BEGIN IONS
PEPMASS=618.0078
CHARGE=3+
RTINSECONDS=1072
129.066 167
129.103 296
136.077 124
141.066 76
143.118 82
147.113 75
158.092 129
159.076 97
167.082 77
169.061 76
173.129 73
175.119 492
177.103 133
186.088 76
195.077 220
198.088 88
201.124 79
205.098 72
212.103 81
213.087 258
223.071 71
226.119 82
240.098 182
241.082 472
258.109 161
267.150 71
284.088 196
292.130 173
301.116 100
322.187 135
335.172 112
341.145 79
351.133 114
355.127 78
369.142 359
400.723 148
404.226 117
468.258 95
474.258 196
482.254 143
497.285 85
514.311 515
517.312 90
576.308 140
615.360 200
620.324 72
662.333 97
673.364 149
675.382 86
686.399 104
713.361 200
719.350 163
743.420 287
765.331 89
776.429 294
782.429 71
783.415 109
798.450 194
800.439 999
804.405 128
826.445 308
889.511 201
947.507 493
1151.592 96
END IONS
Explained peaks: y1 +R at 175.12 | y5 at 576.31 | y6 +V at 675.38 | y7 +T at 776.43 | y8 +L at 889.51 | b6 at 713.36 | b7 +L at 826.45 | b8++ +H at 482.25 | y1-NH3 at 158.09 | a7 at 798.45
Matches:
  IREGEQLHLTVNSVTR, 90%
Formula: C78H134N26O26
Bonds covered: 7 of 15
Protein: Alanine--tRNA ligase (alaS, A0A0K2GD80)
Precursor neutral mass: 1851.002 Da
Residues the ladder does not order: I1-Q6, N12-T15

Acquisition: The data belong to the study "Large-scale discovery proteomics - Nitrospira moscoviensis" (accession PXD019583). The biological material was derived from Nitrospira moscoviensis. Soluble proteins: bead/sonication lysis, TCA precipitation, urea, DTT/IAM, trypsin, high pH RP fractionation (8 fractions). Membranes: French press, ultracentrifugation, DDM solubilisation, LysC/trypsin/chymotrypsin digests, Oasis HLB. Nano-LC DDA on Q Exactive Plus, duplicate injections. Experimental condition: strain: M-1; genome: NZ_CP011801.1; material: cells; medium: NOB mineral salts medium with nitrite; setting: membrane bioreactor, steady state; extract: membrane protein fraction (DDM solubilised). The peptides result from digestion with trypsin.